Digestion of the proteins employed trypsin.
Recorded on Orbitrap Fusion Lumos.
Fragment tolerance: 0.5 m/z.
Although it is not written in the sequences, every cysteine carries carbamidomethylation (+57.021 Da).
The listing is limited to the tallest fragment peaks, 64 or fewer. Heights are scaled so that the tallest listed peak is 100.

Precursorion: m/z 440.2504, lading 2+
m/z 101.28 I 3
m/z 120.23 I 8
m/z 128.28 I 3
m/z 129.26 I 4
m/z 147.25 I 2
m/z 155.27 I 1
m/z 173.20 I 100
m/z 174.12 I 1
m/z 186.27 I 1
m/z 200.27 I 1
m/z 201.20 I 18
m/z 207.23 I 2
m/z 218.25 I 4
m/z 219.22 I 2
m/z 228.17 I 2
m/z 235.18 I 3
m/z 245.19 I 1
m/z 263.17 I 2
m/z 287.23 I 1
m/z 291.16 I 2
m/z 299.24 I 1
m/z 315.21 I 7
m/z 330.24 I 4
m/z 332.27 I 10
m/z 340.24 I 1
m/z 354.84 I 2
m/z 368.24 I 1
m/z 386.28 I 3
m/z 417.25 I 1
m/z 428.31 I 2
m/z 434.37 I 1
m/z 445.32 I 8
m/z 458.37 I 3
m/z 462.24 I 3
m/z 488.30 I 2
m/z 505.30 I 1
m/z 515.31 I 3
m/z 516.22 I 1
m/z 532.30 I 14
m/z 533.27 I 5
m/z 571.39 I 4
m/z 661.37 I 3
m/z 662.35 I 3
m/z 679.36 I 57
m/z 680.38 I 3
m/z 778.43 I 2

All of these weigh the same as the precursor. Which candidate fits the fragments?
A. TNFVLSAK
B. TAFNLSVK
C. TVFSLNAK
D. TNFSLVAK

Answer C: TVFSLNAK. How many b and y ions match? 6 for A, 4 for B, 10 for C and 5 for D.

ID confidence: high, 99%
Fragment ions:
218.25 → y(2)
332.27 → y(3)
445.32 → y(4)
532.30 → y(5)
679.36 → y(6)
201.20 → b(2)
129.26 → y(1)-H2O
315.21 → y(3)-NH3
515.31 → y(5)-NH3
661.37 → y(6)-H2O
330.24 → b(3)-H2O
173.20 → a(2)
120.23 → immonium F
516.22 → y(5)-NH3 M+1
533.27 → y(5) M+1
680.38 → y(6) M+1